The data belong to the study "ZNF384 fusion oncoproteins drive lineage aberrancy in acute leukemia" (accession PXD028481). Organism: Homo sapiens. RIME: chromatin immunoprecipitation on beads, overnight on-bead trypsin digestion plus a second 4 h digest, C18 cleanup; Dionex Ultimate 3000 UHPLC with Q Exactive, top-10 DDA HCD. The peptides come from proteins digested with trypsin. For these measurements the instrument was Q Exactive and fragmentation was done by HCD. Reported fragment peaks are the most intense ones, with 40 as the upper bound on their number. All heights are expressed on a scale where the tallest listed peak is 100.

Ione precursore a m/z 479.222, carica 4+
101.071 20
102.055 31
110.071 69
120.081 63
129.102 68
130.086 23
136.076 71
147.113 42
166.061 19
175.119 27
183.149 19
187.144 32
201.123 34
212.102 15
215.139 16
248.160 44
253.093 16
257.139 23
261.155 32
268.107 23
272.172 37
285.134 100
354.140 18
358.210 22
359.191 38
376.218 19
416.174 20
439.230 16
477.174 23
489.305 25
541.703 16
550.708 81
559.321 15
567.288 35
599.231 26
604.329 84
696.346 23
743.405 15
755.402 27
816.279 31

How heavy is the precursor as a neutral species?
The m/z less the proton mass (1.00728), all multiplied by 4, is 1912.859 Da.

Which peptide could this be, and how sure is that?
FHMDSETHDPIDLQTK (0.99)

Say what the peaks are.
101.071 is immonium Q; 102.055 is immonium E; 110.071 is immonium H; 120.081 is immonium F; 129.102 is y1-H2O; 130.086 is y1-NH3; 147.113 is y1; 248.160 is y2; 253.093 is internal HD; 257.139 is a2; 285.134 is b2; 354.140 is internal THD; 358.210 is y3-H2O; 359.191 is y3-NH3; 376.218 is y3; 416.174 is b3; 489.305 is y4; 541.703 is b9-H2O++; 550.708 is b9++; 599.231 is b10++; 604.329 is y5

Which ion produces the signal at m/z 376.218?
That's y3 at m/z 376.218, in other words the last 3 residues (QTK), charge 1+.

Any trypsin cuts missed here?
No.